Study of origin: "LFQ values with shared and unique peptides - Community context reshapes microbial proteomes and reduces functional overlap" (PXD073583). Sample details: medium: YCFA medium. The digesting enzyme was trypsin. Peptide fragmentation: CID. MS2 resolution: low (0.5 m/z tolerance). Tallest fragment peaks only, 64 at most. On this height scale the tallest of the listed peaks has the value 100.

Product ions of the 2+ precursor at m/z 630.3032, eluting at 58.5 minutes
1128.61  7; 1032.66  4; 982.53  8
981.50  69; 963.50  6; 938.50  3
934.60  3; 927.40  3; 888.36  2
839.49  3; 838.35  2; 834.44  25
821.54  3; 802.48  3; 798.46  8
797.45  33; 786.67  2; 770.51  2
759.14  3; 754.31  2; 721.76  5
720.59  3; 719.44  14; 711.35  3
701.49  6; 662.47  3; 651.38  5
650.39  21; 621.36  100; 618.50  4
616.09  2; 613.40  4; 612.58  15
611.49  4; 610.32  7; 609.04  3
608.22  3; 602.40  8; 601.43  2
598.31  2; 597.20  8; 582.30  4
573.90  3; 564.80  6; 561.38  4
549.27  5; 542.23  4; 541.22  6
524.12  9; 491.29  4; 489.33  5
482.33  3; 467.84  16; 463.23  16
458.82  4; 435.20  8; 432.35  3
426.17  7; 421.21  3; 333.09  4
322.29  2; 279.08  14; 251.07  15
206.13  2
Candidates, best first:
1) MFFDGTEVSVK [99%]
Modifications: none | Theoretical neutral mass: 1258.5904 Da | Error: +1.2 ppm | Intensity explained: 55% | Bond coverage: 8 of 10 | Protein match: UTP--glucose-1-phosphate uridylyltransferase (SAMN02745229_03878, A0A1M6FAL0) | Position in protein: 182-192 | Observed mass: 1258.592 Da | Stretches of unproven order: S9-K11
Fragment assignments: {"y3": 333.09, "y4": 432.35, "y5": 561.38, "y6": 662.47, "y7": 719.44, "y8": 834.44, "y9": 981.50, "y9^2": 491.29, "y10": 1128.61, "y10^2": 564.80, "b2": 279.08, "b3": 426.17, "b4": 541.22, "b8": 927.40, "y7-18": 701.49, "y9-18": 963.50, "a2": 251.07, "precursor-18^2": 621.36, "y7+i": 720.59, "y9+i": 982.53}